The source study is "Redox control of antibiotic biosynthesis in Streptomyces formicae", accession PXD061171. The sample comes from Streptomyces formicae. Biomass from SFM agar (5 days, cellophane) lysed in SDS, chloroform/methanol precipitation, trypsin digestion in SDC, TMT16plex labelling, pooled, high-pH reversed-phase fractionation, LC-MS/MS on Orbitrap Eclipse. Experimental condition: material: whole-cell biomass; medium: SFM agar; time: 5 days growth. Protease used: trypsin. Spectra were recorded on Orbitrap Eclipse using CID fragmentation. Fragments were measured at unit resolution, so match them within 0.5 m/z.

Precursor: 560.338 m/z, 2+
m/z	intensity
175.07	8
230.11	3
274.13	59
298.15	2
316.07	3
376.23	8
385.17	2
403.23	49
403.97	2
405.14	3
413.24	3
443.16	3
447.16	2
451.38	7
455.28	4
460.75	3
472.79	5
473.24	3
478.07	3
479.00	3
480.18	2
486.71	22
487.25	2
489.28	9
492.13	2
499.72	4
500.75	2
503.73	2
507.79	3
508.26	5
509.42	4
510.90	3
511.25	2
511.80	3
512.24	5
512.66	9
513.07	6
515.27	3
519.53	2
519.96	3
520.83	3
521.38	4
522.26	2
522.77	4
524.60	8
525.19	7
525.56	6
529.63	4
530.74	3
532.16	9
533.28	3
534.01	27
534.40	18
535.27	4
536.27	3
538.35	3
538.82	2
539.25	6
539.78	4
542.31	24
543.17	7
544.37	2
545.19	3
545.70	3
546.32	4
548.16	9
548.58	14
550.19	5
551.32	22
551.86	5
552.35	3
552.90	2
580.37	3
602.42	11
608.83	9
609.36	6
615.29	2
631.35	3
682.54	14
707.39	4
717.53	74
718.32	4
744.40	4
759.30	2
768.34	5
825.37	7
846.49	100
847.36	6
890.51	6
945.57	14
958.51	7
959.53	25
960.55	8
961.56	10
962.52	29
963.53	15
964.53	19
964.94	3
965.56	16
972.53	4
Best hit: (tmtpro)-ALLDEVR (0.95)
Molecular formula: C43[13C]7H87N11[15N]2O15
Share of listed intensity explained: 41%
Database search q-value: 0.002
Order taken from the database: none
Matched peaks:
- y1, 175.07
- y2, 274.13
- b1, 376.23
- y3-H2O, 385.17
- y3, 403.23
- b2, 489.28
- parent-H2O^2, 551.32
- b3, 602.42
- y5, 631.35
- b4, 717.53
- y6, 744.40
- b5, 846.49
- b5+i, 847.36
- b6, 945.57